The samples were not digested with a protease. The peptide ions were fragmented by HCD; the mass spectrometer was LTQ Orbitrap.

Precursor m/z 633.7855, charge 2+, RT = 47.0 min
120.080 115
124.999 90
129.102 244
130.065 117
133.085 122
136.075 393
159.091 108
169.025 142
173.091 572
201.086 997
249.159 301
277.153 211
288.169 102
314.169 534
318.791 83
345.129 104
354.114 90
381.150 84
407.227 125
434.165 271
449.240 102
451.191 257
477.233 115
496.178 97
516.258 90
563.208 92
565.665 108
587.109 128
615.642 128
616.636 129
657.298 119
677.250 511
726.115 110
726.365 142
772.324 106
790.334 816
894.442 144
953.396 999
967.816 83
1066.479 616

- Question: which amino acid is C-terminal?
  Y, tyrosine.

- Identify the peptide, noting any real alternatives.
  AELYINEHDY
Match probability: 0.99

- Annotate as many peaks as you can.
  y3: 434.165
y4: 563.208
y5: 677.250
y6: 790.334
y7: 953.396
y8: 1066.479
b2: 201.086
b3: 314.169
b4: 477.233
y6-H2O: 772.324
a2: 173.091
a4: 449.240
internal LY-CO: 249.159
internal LY: 277.153
internal NEH: 381.150
internal NEHD: 496.178
immonium Y: 136.075

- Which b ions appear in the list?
  b2, b3 and b4.

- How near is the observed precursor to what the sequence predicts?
  Theoretical m/z = 633.7855, thus error = 0.0 ppm.